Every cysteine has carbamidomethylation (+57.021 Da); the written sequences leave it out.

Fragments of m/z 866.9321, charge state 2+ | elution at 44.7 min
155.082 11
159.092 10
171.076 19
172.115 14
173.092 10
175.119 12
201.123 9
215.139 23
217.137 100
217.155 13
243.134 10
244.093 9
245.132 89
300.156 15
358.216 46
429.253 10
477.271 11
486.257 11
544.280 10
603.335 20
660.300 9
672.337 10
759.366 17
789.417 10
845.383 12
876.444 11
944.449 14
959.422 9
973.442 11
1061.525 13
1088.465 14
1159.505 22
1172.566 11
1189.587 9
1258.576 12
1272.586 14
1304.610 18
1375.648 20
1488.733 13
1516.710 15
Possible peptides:
1. MLLADQGQSWKEEVV [secure]
PTMs: none; Chemical formula: C76H121N19O25S; Calculated mass: 1731.8502 Da; Precursor mass error: -0.3 ppm; Explained intensity: 67%; Species: Homo sapiens; Neutral mass: 1731.850 Da
Peak annotations: immonium W at 159.09 | a2 at 217.14 | y2 at 217.16 | int. DQ at 244.09 | b2 at 245.13 | int. LAD at 300.16 | b3 at 358.22 | b4 at 429.25 | int. KEEV at 486.26 | b5 at 544.28 | y5 at 603.34 | b6 at 672.34 | y6 at 789.42 | y7 at 876.44 | b9 at 944.45 | y9 at 1061.53 | y10-NH3 at 1172.57 | y10 at 1189.59 | y11 at 1304.61 | y12 at 1375.65 | y13 at 1488.73 | b13 at 1516.71

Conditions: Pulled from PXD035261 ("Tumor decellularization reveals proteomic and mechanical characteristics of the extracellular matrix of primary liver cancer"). Sampled organism(s): Homo sapiens. The proteins underwent trypsin digestion. Note that the data were acquired on Orbitrap Fusion Lumos with HCD fragmentation.